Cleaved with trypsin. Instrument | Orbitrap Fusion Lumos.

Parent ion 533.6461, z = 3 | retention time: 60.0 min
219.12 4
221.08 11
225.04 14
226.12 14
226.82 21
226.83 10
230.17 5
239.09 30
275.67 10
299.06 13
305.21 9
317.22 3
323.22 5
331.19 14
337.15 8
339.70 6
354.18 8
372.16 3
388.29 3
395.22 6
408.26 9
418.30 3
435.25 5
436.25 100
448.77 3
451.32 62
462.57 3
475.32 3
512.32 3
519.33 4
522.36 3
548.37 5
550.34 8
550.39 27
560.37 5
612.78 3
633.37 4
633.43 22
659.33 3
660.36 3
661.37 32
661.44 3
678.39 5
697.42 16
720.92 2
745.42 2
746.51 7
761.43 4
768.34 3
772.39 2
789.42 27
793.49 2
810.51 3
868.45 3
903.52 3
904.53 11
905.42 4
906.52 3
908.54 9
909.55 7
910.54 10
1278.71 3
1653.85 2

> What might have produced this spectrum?
1) [TMTpro]-MPQQIM[Oxidation]VK[TMTpro]: very high, 99%

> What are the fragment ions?
internal-PQ = 226.12, whole tag = 305.21, internal-PQQ = 354.18, a1 = 408.26, b1 = 436.25, y1 = 451.32, p-64(3+) = 512.32, y2 = 550.39, a3 = 633.37, y3-64 = 633.43, b3 = 661.37, y3 = 697.42, y4-64 = 746.51, a4 = 761.43, b4-17 = 772.39, b4 = 789.42, y4-17 = 793.49, y4 = 810.51

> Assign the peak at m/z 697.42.
m/z 697.42, ion y3, the last 3 residues (MVK), charge 1+.

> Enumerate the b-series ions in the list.
b1, b3 and b4.

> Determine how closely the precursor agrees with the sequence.
The calculated m/z comes out at 533.6466, for an error of -1.0 ppm.

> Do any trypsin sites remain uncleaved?
No, none.